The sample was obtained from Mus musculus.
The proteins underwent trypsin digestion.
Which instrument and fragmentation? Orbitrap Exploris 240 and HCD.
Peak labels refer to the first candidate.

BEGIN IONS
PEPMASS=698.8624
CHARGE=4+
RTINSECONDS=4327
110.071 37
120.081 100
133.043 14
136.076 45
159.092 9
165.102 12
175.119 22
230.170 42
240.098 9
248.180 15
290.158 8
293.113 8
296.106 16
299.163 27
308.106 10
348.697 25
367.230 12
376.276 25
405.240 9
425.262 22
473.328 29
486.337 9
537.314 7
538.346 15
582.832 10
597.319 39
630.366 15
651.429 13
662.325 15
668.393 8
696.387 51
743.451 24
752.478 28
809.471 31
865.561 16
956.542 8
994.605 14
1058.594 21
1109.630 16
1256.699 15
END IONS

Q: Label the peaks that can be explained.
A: 110.071 is imm(H); 120.081 is imm(F); 133.043 is imm(C(cam)); 136.076 is imm(Y); 175.119 is y1; 230.170 is cleaved tag; 290.158 is b3-H2O^2+; 293.113 is YE internal; 299.163 is b3^2+; 308.106 is FC[+57.0215] internal; 348.697 is b4^2+; 367.230 is b1; 405.240 is b5^2+; 425.262 is y3; 538.346 is y4; 597.319 is b3; 651.429 is y5; 668.393 is a4; 696.387 is b4; 752.478 is y6; 809.471 is b5; 865.561 is y7; 956.542 is b6; 994.605 is y8; 1109.630 is y9; 1256.699 is y10

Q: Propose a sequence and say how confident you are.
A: [+229.1629]-HTEVLFC[+57.0215]YEQFDELTLLHLR (secure)

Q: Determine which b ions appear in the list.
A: b1, b3, b4, b5 and b6.

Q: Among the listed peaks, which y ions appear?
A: y1, y3, y4, y5, y6, y7, y8, y9 and y10.